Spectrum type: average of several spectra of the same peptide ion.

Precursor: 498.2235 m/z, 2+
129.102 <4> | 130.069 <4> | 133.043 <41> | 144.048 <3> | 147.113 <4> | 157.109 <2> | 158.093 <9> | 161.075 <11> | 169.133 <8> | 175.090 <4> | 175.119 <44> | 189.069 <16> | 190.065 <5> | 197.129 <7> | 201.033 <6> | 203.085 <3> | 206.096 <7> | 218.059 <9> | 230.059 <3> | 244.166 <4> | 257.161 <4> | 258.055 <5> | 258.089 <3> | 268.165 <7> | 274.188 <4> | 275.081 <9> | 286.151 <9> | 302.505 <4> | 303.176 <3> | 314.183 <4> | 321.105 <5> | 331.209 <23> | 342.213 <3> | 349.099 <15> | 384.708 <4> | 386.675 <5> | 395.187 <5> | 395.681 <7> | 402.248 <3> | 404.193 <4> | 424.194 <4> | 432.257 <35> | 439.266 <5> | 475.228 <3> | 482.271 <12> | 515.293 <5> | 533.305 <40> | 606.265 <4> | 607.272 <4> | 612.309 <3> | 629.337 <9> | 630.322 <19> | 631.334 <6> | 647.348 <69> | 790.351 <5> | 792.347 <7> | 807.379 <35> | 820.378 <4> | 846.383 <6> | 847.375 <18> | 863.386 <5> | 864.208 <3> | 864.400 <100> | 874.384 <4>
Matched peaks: y1 +R at 175.12 | y2 +V at 274.19 | y3 +G at 331.21 | y4 +T at 432.26 | y5 +T at 533.31 | y6 +N at 647.35 | y7 +C[Carbamidomethyl] at 807.38 | y7++ at 404.19 | y8 +G at 864.40 | b2 +MG at 189.07 | b3 +C[Carbamidomethyl] at 349.10 | y1-H2O at 157.11 | y1-NH3 at 158.09 | y2-NH3 at 257.16 | y3-NH3 at 314.18 | y5-H2O at 515.29 | y6-H2O at 629.34 | y6-NH3 at 630.32 | y7-NH3 at 790.35 | y7-H2O++ at 395.19 | y7-NH3++ at 395.68 | y8-H2O at 846.38 | y8-NH3 at 847.38 | y8-NH3++ at 424.19 | a2 at 161.08 | a3 at 321.11 | GC[Carbamidomethyl]-CO internal at 190.07 | GC[Carbamidomethyl] internal at 218.06 | C[Carbamidomethyl]N internal at 275.08 | Imm-C(cam) at 133.04 | y6-NH3 iso1 at 631.33
Leading candidate: MGC[Carbamidomethyl]NTTGVR (99%)
Mods: carbamidomethylation on C3 | Formula: C37H66N14O14S2 | Calculated mass: 994.4324 Da | Matched intensity: 79% | Bonds covered: 8 of 8

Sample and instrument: Species of origin: Escherichia coli. Ions fragmented via HCD.